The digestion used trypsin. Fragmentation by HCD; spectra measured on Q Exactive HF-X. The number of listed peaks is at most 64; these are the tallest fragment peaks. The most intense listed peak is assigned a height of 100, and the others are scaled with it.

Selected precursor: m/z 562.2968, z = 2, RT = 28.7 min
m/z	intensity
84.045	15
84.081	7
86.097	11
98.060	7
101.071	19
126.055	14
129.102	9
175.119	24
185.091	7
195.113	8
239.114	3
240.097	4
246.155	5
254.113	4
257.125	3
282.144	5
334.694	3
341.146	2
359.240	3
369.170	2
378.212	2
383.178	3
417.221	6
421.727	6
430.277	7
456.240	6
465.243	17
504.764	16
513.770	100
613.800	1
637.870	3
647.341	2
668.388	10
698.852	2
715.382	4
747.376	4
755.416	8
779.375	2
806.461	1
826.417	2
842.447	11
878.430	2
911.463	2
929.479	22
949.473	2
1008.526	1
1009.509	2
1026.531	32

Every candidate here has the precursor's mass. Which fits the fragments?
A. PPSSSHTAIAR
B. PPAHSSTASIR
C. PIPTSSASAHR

PPSSSHTAIAR, listed as A. For the b and y ions, the match counts are 19 for A, 7 for B and 4 for C.

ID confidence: confident, 99%
Peak identities:
| m/z | ion |
|---|---|
| 86.097 | imm. L/I |
| 175.119 | y1 |
| 185.091 | PS internal |
| 195.113 | b2 |
| 239.114 | HT internal |
| 246.155 | y2 |
| 282.144 | b3 |
| 334.694 | y6^2+ |
| 359.240 | y3 |
| 378.212 | y7^2+ |
| 383.178 | b8^2+ |
| 421.727 | y8^2+ |
| 430.277 | y4 |
| 456.240 | y9-H2O^2+ |
| 465.243 | y9^2+ |
| 504.764 | y10-H2O^2+ |
| 513.770 | y10^2+ |
| 668.388 | y6 |
| 755.416 | y7 |
| 842.447 | y8 |
| 878.430 | b9 |
| 911.463 | y9-H2O |
| 929.479 | y9 |
| 949.473 | b10 |
| 1008.526 | y10-H2O |
| 1009.509 | y10-NH3 |
| 1026.531 | y10 |